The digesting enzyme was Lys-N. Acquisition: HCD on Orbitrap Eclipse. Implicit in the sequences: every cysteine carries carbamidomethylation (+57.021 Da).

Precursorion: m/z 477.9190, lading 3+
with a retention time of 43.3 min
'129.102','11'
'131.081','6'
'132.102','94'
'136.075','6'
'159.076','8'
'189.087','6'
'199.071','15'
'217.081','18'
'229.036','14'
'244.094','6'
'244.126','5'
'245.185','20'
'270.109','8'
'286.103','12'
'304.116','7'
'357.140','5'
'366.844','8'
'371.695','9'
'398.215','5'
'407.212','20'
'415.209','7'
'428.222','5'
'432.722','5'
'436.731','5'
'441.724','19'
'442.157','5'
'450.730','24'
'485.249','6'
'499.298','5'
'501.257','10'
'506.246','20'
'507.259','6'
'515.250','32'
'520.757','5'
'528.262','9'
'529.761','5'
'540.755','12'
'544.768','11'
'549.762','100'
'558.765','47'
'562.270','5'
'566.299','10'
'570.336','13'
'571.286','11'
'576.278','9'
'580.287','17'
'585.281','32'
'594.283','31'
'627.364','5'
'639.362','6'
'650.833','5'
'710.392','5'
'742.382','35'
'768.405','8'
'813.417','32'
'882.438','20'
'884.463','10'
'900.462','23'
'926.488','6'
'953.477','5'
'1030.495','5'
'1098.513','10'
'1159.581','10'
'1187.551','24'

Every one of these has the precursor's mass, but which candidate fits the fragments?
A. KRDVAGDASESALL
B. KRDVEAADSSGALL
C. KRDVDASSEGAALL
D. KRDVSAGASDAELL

A: KRDVAGDASESALL.

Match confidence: 0.99
Ions assigned: 131.08 = internal-AS-CO; 132.10 = y1; 159.08 = internal-AS; 189.09 = internal-SE-CO; 199.07 = internal-SE-H2O; 217.08 = internal-SE; 244.09 = internal-AGD; 245.19 = y2; 286.10 = internal-SES-H2O; 304.12 = internal-SES; 371.70 = b7^2; 398.22 = b8-H2O^2; 407.21 = b8^2; 441.72 = b9-H2O^2; 450.73 = b9^2; 499.30 = b4; 506.25 = b10-H2O^2; 515.25 = b10^2; 549.76 = b11-H2O^2; 558.77 = b11^2; 570.34 = b5; 585.28 = b12-H2O^2; 594.28 = b12^2; 627.36 = b6; 650.83 = b13^2; 742.38 = b7; 813.42 = b8; 882.44 = b9-H2O; 900.46 = b9; 1098.51 = b11-H2O; 1187.55 = b12